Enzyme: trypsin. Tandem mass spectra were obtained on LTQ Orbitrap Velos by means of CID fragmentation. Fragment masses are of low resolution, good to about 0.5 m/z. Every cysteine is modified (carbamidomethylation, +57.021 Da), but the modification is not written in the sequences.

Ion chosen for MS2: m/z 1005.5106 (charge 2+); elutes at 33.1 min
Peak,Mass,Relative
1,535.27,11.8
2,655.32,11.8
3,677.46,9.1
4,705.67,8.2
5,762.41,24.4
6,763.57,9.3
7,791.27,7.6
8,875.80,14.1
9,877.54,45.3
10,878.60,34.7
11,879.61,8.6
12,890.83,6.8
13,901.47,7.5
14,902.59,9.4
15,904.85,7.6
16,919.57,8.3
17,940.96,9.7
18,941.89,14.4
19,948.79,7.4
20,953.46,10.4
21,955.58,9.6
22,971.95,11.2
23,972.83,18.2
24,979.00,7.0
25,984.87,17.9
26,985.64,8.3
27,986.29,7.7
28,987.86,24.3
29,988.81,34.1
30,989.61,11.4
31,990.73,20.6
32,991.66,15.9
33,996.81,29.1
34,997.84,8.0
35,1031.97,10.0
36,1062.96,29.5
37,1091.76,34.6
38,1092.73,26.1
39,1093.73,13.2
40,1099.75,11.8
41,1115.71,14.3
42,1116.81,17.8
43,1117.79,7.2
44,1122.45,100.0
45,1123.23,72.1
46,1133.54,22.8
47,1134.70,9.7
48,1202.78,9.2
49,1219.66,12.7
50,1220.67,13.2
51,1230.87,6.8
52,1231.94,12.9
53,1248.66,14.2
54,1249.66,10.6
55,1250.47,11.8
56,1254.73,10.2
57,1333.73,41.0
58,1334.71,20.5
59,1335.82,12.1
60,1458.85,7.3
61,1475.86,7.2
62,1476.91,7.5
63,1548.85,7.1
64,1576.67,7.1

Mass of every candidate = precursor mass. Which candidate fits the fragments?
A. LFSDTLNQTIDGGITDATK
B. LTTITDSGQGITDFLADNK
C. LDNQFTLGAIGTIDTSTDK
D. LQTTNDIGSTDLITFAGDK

It is A, LFSDTLNQTIDGGITDATK.

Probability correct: 0.99
Fragment ions:
y9	877.54
y13	1333.73
y11	1091.76
p-H2O²⁺	996.81
y11 13C	1092.73
y8	762.41
b10	1133.54
y10	990.73
y13 13C	1334.71
y10 13C	991.66
b10-H2O	1115.71
b11	1248.66
y17²⁺	875.80
y12	1219.66
y5	535.27
b11 13C	1249.66
b10 13C	1134.70
b8-NH3	902.59
y8 13C	763.57
b6	677.46
b8	919.57
y7	705.67
b7	791.27
b14 13C	1476.91
b8-H2O	901.47
b14-NH3	1458.85
b14	1475.86
b15	1576.67
a15	1548.85
b11-H2O	1230.87